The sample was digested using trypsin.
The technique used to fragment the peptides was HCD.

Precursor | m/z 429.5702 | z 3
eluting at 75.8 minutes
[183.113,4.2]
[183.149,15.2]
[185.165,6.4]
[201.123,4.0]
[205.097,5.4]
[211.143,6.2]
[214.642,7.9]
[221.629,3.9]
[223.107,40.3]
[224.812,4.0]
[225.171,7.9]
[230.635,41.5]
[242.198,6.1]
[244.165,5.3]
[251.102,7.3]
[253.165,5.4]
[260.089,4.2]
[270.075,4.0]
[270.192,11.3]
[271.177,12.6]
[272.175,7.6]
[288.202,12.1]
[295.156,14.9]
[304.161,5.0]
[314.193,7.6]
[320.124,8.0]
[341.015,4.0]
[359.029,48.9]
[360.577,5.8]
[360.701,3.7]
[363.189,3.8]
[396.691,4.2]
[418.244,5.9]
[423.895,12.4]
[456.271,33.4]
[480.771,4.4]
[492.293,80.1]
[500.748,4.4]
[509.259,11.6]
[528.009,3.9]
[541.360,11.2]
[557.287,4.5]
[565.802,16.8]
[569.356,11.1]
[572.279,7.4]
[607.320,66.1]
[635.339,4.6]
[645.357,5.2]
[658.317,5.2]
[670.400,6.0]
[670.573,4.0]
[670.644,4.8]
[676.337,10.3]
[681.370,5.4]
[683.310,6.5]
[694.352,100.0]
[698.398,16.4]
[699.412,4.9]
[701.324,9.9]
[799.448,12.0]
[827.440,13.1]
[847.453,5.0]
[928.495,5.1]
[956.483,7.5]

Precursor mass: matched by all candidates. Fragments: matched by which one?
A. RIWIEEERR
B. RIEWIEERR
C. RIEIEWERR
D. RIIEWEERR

A

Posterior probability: 99%
Assignments:
221.63  y3-H2O(2+)
230.64  y3(2+)
242.20  a2
253.17  b2-NH3
270.19  b2
295.16  y4(2+)
314.19  y2-NH3
423.90  p-NH3(3+)
456.27  b3
500.75  y7-NH3(2+)
509.26  y7(2+)
541.36  a4
557.29  y8-NH3(2+)
565.80  y8(2+)
569.36  b4
572.28  y4-NH3
670.40  a5
681.37  b5-NH3
698.40  b5
701.32  y5-NH3
799.45  a6
827.44  b6
956.48  b7